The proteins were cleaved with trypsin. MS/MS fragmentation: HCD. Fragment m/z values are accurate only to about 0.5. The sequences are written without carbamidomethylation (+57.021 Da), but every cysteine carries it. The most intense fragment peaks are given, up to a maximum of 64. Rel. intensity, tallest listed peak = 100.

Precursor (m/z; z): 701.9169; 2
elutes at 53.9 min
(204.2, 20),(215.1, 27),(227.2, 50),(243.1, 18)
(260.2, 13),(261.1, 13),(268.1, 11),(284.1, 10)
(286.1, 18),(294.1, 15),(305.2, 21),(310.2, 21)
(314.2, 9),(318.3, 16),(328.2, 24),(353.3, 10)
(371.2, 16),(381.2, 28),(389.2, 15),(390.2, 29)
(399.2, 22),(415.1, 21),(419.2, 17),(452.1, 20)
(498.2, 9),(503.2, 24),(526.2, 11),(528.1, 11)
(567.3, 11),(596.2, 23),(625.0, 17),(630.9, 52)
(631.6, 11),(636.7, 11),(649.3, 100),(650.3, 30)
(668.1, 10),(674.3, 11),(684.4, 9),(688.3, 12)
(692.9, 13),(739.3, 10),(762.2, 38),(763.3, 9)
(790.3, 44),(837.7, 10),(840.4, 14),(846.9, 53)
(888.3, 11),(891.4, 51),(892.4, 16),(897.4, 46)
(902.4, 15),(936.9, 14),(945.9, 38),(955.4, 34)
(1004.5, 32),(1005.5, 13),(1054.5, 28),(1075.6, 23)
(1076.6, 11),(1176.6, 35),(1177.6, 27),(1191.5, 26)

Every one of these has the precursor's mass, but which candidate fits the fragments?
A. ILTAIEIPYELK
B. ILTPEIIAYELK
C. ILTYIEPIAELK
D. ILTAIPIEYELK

Candidate A.

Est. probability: 0.99
Explained peaks: b2 at 227.2; y2-17 at 243.1; y2 at 260.2; b3-18 at 310.2; b3 at 328.2; a4 or y3-18 at 371.2; b4-18 at 381.2; y3 at 389.2; b4 at 399.2; y5 at 649.3; y5 M+1 at 650.3; p-18^2 at 692.9; y7 at 891.4; y7 M+1 at 892.4; y8 at 1004.5; y8 M+1 at 1005.5; y9 at 1075.6; y9 M+1 at 1076.6; y10 at 1176.6; y10 M+1 at 1177.6